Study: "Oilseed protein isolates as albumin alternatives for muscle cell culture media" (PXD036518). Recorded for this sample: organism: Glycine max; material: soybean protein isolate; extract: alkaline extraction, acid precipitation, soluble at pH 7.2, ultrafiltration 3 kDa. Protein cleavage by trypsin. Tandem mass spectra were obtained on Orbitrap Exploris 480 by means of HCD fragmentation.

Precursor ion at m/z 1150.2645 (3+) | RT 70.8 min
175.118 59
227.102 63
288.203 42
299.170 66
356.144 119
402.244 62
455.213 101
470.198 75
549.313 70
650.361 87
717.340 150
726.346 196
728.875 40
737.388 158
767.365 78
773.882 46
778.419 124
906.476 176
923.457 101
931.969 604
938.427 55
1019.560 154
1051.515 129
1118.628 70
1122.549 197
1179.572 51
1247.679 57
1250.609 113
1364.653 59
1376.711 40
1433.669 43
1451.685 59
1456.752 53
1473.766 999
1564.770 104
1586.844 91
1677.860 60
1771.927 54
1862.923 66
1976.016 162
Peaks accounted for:
175.118	y1+
227.102	int. PE
288.203	y2+
299.170	int. NLA
356.144	int. PEE
402.244	y3+
455.213	int. PEEV
470.198	b4+
549.313	y4+
650.361	y5+
717.340	b15-H2O++
726.346	b15++
728.875	y12-NH3++
737.388	y12++
767.365	b7+
773.882	b16-H2O++
778.419	y6+
906.476	y7+
923.457	b19-NH3++
931.969	b19++
938.427	b9+
1019.560	y8+
1051.515	b10+
1118.628	y9+
1122.549	b11+
1179.572	b12+
1247.679	y10+
1250.609	b13+
1364.653	b14+
1376.711	y11+
1433.669	b15-H2O+
1451.685	b15+
1473.766	y12+
1564.770	b16+
1586.844	y13+
1677.860	b17+
1771.927	y15+
1862.923	b19+
1976.016	b20+
First choice: TN[Ammonia-loss]DRPSIGNLAGANSLLNALPEEVIQQTFNLR (prob. 0.70)